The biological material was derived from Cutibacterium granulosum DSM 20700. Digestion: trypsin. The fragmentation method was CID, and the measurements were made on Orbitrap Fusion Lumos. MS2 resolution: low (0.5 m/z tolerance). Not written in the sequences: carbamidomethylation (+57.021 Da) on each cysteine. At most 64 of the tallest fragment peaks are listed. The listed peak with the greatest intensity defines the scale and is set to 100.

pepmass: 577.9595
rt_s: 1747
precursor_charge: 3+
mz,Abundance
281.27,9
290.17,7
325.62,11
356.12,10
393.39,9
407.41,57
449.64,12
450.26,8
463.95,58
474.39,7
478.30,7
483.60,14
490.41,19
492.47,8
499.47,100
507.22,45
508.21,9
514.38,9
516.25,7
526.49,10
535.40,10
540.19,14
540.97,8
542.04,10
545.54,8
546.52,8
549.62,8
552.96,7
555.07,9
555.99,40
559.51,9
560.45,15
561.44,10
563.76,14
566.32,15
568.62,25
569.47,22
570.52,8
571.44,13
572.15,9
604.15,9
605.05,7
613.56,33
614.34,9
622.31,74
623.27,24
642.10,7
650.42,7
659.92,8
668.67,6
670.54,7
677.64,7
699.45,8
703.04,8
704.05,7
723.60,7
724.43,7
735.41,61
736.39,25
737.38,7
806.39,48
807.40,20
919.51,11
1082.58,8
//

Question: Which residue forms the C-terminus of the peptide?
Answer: That is arginine (R).

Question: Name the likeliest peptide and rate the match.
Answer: RAIHTAYLALDGCDR [99%]

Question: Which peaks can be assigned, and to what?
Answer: y2 (290.17), b7^2 (407.41), y3 (450.26), b8^2 (463.95), b4 (478.30), b9-H2O^2 (490.41), b9^2 (499.47), y4 (507.22), y4 13C (508.21), y9^2 (542.04), b10^2 (555.99), parent-H2O^3 (572.15), b11^2 (613.56), y5 (622.31), y5 13C (623.27), b12^2 (642.10), b6 (650.42), y6 (735.41), y6 13C (736.39), y7 (806.39), y7 13C (807.40), y8 (919.51), y9 (1082.58)

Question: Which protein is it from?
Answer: 2,3-bisphosphoglycerate-dependent phosphoglycerate mutase (gpmA, A0A9X5LT31), residues 61 to 75; the same sequence is also encoded elsewhere (other genes: 1).

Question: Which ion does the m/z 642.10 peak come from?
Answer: m/z 642.10, ion b12^2, the first 12 residues (RAIHTAYLALDG), charge 2+.